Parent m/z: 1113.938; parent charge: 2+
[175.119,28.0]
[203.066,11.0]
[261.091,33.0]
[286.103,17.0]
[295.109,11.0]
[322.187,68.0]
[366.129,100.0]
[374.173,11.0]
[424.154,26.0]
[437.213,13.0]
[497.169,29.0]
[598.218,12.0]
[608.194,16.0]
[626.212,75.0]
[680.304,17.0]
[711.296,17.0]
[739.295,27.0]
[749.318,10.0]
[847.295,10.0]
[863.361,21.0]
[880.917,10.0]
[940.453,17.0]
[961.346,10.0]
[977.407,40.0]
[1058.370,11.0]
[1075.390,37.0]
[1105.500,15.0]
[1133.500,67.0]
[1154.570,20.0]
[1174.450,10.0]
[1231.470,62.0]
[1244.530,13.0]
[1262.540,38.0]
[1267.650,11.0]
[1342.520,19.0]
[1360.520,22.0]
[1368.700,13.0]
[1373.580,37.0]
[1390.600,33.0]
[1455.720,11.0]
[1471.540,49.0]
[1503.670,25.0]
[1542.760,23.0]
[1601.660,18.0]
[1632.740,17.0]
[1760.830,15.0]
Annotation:
y1: 175.119
y2: 322.187
y3: 437.213
y5: 680.304
y6: 847.295
y7: 961.346
y8: 1075.390
y9: 1174.450
y10: 1231.470
y11: 1360.520
y13: 1601.660
b2: 203.066
b3: 366.129
b4: 497.169
b5: 626.212
b6: 739.295
y6-H3PO4: 749.318
y7-H3PO4: 863.361
y8-H3PO4: 977.407
y10-H3PO4: 1133.500
y11-H3PO4: 1262.540
y12-H3PO4: 1390.600
y12-NH3: 1471.540
y13-H3PO4: 1503.670
y14-H3PO4: 1632.740
a5: 598.218
a6: 711.296
internal ME: 261.091
internal YM: 295.109
internal MEI: 374.173
internal YME: 424.154
Leading candidate: SDYMEIQEGVNNS(ph)NEDFR 98%
PTMs: phosphorylation on S13 | Formula: C88H132N25O39PS | Bond coverage: 15 of 17 | Protein: Potassium voltage-gated channel subfamily A member 2 (Kcna2, P63141) | Species: Mus musculus | Measured neutral mass: 2225.861 Da

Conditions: Sample from Mus musculus. The peptides come from proteins digested with trypsin. Acquired on Q Exactive.